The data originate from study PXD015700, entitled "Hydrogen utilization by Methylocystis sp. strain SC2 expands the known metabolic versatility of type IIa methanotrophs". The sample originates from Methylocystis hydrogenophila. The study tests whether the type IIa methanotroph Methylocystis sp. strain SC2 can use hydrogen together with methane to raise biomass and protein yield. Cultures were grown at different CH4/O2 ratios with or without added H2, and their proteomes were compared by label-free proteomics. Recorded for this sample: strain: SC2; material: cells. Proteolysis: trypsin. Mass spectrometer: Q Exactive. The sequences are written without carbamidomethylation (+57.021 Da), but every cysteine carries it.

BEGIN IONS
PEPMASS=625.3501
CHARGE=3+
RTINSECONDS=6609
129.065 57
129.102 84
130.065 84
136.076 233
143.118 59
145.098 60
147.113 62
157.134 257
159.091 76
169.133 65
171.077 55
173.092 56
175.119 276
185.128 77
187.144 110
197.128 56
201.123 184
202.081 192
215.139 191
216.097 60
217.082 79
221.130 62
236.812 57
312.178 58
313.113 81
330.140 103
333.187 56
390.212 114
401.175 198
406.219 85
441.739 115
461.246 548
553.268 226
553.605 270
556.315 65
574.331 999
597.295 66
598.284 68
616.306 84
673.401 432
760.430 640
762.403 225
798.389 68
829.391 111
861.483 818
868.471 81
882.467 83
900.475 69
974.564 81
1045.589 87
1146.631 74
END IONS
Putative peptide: SNQALTLTALTSVLANTR 99%
Elemental formula: C79H140N24O28
Calculated monoisotopic mass: 1873.0269 Da
Share of listed intensity explained: 70%
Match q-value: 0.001
Annotated peaks: TA-CO internal 145.10; AL-CO internal 157.13; TA internal 173.09; y1 175.12; AL internal 185.13; LT-CO internal 187.14; LT-H2O internal 197.13; b2 202.08; LT internal 215.14; NT internal 216.10; b3-NH3 313.11; b3 330.14; y3 390.21; b4 401.18; y4 461.25; y5-H2O 556.32; y5 574.33; b6-H2O 597.30; b6-NH3 598.28; y6 673.40; y7 760.43; y8 861.48; b9-H2O 882.47; b9 900.48; y9 974.56; y10 1045.59; y11 1146.63